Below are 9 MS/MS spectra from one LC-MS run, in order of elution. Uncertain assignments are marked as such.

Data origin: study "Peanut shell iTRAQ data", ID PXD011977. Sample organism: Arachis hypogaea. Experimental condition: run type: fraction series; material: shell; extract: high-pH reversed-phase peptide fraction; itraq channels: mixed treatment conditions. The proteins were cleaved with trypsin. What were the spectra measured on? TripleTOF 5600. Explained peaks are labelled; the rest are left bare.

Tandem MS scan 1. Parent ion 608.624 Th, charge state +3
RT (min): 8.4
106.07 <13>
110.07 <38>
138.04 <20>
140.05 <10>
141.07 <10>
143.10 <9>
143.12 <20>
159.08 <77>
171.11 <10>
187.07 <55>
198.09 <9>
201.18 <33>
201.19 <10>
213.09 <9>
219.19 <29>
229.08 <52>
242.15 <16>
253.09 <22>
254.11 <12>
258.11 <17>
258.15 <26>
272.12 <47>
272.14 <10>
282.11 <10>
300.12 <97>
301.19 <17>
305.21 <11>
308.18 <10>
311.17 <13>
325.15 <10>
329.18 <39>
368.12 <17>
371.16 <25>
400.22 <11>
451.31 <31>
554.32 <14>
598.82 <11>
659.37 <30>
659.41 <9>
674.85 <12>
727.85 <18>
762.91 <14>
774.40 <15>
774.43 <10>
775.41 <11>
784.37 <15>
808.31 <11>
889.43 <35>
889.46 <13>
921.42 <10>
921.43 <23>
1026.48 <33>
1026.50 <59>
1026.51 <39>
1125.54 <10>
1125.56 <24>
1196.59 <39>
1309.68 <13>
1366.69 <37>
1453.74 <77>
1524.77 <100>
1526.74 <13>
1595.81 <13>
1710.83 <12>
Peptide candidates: not identified
Neutral mass: 1822.850 Da

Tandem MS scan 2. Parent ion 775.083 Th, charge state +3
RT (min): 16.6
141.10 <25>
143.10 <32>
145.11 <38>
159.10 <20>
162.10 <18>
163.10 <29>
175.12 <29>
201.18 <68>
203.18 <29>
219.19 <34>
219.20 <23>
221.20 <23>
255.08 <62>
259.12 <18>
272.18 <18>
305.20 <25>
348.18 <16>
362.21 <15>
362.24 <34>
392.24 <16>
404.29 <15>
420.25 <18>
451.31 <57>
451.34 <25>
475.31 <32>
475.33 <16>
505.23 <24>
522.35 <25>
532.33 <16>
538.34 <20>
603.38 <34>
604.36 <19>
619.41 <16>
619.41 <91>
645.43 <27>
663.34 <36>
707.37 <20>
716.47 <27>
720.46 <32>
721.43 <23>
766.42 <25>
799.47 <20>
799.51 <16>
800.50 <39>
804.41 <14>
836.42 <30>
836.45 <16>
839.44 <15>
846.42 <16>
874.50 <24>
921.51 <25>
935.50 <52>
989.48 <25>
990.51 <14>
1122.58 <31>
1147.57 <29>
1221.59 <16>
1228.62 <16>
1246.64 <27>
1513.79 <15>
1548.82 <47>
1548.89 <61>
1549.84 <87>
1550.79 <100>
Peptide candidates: none found
Neutral mass: 2322.227 Da

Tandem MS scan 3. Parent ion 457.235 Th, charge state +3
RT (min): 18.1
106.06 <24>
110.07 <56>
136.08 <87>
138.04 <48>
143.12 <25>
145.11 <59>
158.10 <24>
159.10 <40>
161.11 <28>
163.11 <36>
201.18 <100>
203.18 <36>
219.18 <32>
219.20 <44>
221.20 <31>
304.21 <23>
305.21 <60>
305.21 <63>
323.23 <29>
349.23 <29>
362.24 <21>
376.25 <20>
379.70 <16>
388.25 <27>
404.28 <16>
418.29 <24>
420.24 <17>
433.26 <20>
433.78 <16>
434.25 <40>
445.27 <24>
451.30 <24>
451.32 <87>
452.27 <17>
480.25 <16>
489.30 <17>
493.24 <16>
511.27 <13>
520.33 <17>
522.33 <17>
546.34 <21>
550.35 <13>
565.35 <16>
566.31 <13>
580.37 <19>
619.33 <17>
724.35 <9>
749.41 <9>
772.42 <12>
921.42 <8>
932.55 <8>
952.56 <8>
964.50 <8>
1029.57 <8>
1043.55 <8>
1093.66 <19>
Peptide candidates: none found
Neutral mass: 1368.683 Da

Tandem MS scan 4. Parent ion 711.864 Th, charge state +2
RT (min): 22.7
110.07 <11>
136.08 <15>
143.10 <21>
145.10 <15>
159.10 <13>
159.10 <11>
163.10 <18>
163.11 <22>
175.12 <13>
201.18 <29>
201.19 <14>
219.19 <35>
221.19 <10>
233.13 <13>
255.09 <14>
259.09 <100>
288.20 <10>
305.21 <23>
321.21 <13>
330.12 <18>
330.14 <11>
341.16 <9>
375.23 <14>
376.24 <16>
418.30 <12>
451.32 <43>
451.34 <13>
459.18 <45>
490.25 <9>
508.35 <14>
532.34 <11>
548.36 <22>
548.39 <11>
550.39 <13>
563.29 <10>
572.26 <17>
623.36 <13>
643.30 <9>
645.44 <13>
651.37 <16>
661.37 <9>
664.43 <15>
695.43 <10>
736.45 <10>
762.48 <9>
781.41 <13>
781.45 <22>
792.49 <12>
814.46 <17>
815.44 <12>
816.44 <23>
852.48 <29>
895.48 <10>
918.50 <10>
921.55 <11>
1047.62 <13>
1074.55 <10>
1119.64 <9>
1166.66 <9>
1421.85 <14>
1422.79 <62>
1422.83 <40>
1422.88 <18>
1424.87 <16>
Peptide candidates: no confident match
Neutral mass: 1421.713 Da

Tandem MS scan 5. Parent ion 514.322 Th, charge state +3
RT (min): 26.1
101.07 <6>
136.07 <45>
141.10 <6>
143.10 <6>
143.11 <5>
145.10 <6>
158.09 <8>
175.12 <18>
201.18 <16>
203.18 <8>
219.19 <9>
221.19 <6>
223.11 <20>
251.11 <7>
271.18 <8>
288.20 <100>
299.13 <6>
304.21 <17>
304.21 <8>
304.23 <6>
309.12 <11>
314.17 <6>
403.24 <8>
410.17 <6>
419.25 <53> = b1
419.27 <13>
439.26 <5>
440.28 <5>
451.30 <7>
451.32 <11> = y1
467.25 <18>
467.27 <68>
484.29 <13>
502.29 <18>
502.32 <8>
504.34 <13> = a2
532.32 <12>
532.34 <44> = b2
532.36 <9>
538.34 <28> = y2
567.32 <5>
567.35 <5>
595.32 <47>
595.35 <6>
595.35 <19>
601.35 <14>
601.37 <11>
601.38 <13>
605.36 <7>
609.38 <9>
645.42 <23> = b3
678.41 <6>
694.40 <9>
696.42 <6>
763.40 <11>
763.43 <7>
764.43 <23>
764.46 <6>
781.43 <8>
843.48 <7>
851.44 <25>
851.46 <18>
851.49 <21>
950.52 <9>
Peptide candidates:
- [+304.2054]-NLLWATSK[+304.2054] - tentative
Neutral mass: 1539.944 Da

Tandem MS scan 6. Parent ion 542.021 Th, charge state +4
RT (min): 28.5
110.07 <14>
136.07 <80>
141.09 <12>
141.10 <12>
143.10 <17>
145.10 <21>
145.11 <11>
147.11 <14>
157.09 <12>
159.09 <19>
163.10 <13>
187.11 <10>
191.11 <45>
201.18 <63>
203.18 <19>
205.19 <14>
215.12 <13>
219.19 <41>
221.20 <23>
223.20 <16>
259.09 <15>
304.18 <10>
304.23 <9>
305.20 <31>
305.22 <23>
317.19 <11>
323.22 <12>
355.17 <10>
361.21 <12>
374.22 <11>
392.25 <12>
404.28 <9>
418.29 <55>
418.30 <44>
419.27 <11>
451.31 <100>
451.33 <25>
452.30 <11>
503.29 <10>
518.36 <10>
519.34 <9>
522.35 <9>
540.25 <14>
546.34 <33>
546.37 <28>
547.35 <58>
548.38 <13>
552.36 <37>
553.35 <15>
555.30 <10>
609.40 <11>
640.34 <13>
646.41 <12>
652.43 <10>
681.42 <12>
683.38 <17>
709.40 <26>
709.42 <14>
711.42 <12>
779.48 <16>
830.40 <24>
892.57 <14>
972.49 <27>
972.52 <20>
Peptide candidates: no confident match
Neutral mass: 2164.055 Da

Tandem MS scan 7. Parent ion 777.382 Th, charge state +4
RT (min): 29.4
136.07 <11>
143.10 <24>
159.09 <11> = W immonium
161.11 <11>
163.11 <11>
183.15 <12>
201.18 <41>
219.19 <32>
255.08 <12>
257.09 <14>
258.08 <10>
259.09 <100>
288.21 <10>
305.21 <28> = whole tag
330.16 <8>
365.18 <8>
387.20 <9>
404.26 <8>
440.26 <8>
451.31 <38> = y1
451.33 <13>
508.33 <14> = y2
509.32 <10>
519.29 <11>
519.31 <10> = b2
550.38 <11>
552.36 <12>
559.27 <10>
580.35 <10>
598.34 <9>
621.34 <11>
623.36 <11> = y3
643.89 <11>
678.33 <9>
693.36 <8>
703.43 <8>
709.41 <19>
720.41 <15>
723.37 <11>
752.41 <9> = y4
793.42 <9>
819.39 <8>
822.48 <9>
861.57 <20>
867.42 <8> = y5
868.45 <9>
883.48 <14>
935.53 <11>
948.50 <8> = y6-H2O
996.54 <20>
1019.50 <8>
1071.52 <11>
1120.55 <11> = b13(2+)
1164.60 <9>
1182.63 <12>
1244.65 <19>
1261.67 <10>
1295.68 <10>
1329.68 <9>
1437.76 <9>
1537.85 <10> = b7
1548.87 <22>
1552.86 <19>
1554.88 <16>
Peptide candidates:
- [+304.2054]-VDWDK[+304.2054]WVDEDDEVDEDGK[+304.2054] - fairly confident
Theoretical neutral mass: 3105.5183 Da
Neutral mass: 3105.499 Da

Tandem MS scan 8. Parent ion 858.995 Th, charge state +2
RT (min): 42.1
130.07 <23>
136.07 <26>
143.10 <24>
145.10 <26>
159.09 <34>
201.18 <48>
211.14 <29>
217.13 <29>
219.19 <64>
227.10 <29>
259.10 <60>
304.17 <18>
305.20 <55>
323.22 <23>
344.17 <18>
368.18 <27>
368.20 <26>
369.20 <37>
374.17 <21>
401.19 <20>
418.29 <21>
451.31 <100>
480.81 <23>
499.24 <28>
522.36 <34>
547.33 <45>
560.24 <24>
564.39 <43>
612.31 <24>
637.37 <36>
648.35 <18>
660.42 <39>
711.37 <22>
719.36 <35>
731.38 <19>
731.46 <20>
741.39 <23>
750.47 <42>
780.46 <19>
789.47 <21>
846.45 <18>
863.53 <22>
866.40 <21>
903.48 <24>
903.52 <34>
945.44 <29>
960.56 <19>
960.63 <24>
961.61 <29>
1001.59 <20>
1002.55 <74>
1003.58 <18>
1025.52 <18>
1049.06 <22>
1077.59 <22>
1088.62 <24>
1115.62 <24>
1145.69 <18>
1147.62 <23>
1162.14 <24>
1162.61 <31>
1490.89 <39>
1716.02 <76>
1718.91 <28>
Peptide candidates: none found
Neutral mass: 1715.975 Da

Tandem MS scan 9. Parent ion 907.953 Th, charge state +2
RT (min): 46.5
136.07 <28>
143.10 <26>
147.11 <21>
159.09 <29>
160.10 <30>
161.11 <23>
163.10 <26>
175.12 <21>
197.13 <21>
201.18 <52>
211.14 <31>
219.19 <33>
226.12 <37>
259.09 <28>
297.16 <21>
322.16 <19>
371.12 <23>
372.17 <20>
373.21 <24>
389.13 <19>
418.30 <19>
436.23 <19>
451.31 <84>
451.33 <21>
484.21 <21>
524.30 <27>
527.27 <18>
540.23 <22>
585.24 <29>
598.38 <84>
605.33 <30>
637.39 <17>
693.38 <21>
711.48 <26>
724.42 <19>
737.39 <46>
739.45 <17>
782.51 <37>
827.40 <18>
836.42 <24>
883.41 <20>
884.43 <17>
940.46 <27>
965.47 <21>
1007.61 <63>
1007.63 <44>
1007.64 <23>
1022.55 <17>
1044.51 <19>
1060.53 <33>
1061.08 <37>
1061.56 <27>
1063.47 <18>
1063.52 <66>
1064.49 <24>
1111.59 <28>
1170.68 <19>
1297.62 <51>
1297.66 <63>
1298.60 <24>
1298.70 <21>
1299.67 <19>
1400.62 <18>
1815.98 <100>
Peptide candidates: no reliable match
Neutral mass: 1813.891 Da